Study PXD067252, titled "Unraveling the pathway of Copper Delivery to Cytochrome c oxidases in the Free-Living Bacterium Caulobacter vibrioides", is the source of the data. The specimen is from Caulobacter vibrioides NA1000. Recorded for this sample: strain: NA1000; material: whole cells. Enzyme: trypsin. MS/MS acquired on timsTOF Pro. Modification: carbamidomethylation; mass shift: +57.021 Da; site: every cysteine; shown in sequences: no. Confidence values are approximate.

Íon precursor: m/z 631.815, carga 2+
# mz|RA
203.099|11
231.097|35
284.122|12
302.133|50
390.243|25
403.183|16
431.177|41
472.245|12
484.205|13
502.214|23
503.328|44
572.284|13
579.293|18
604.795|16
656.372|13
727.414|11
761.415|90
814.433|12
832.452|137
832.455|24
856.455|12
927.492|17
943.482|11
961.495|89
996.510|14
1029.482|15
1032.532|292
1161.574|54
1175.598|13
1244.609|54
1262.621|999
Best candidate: TEAEAEELRKS
Confidence in the match: 99%
Mods: none
Calculated mass: 1261.6150 Da
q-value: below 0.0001
Taxon: Caulobacter vibrioides
Observed mass: 1261.615 Da
Residues the ladder does not order: none
Marked peaks: b2 231.097, b3-H2O 284.122, b3 302.133, y3 390.243, a4 403.183, b4 431.177, y8-H2O²⁺ 472.245, b5-H2O 484.205, b5 502.214, y4 503.328, y10-H2O²⁺ 572.284, b10²⁺ 579.293, y6 761.415, y7-H2O 814.433, y7 832.452, y8-H2O 943.482, y8 961.495, b9 1029.482, y9 1032.532, y10 1161.574, parent 1262.621